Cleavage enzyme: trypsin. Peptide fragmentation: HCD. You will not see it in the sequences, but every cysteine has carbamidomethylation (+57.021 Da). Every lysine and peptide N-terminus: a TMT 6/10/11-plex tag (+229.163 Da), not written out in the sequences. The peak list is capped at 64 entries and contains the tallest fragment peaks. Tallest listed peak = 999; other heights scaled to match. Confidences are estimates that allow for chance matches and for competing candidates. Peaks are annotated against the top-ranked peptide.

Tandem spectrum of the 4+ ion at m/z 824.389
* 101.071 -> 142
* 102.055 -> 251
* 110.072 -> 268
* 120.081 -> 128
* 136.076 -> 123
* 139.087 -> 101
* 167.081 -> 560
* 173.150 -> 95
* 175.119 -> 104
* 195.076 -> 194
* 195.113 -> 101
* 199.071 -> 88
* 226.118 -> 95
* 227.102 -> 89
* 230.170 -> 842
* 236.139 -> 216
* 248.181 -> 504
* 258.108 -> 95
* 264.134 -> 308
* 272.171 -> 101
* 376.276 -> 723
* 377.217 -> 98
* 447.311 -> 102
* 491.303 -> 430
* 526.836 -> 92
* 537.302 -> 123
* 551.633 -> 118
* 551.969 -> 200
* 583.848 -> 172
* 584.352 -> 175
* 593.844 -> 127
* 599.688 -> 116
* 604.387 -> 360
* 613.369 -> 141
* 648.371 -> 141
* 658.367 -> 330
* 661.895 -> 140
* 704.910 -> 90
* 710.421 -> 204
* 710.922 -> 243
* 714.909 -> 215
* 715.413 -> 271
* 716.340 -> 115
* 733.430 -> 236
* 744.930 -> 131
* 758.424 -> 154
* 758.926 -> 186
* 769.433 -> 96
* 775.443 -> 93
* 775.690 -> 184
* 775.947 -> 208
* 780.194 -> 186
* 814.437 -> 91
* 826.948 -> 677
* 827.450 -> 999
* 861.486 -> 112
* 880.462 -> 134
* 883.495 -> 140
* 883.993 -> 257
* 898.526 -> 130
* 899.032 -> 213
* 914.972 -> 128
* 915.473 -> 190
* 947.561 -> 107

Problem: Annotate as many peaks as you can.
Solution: 230.170 [cleaved tag], 376.276 [y1], 491.303 [y2], 604.387 [y3], 658.367 [b9++], 715.413 [y4-H2O], 102.055 [imm. E], 733.430 [y4], 714.909 [b10++], 915.473 [b14-H3PO4++ M+1], 758.926 [b11++ M+1], 758.424 [b11++], 101.071 [imm. Q], 880.462 [b13++], 914.972 [b14-H3PO4++], 593.844 [b8++], 537.302 [b7++], 716.340 [b6], 861.486 [y5], 258.108 [int DAA], 814.437 [b12-NH3++]

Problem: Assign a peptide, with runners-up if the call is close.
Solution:
1. GDAAGDKLELSEDS(ph)PNS(ph)EQELDK, probability 95%

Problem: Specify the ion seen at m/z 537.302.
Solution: You are looking at b7++ at m/z 537.302, which corresponds to the first 7 residues (GDAAGDK), charge 2+.